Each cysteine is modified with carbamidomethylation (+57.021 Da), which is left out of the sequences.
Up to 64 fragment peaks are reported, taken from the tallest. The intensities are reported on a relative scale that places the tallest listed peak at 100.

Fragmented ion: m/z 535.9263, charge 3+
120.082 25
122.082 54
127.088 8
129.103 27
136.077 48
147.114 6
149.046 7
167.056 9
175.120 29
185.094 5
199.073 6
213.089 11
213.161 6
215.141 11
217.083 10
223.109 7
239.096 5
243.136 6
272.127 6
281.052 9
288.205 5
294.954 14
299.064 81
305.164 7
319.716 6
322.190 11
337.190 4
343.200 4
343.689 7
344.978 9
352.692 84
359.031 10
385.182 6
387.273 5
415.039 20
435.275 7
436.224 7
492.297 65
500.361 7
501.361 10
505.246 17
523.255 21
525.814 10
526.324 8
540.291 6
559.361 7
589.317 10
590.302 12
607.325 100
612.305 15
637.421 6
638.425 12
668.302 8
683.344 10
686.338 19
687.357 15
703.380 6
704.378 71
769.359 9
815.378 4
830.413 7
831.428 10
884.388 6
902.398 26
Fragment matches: 175.120 [y1 +R], 322.190 [y2 +F], 435.275 [y3 +I], 492.297 [y4 +G], 607.325 [y5 +N[Deamidated]], 704.378 [y6 +P], 352.692 [y6²⁺], 436.224 [b4], 523.255 [b5 +S], 902.398 [b8 +YTD], 305.164 [y2-NH3], 590.302 [y5-NH3], 687.357 [y6-NH3], 505.246 [b5-H2O], 769.359 [b7-H2O], 385.182 [b7-H2O²⁺], 884.388 [b8-H2O], 185.094 [internal-DP-CO], 199.073 [internal-TD-H2O], 213.089 [internal-DP], 217.083 [internal-TD], 120.082 [F immonium], 136.077 [Y immonium]
Hits:
#1 KGSYSYTDPN[Deamidated]GIFR [0.99]
Modified residues: deamidation on N10
Molecular formula: C72H104N18O24
Calculated monoisotopic mass: 1604.7471 Da
Precursor error: +6.2 ppm
Matched intensity: 56%
Cleavages seen: 8 of 13
Protein match: Cuticle protein, putative (IscW_ISCW016310, B7P5Q5)
Protein positions: 92-105
Taxon: Ixodes scapularis

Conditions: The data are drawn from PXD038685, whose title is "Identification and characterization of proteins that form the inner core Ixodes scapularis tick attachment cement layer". The study covers Ixodes scapularis and Oryctolagus cuniculus. Recorded for this sample: extract: urea protein extract, trypsin digest. The sample was digested using trypsin. MS/MS acquired on Q Exactive HF.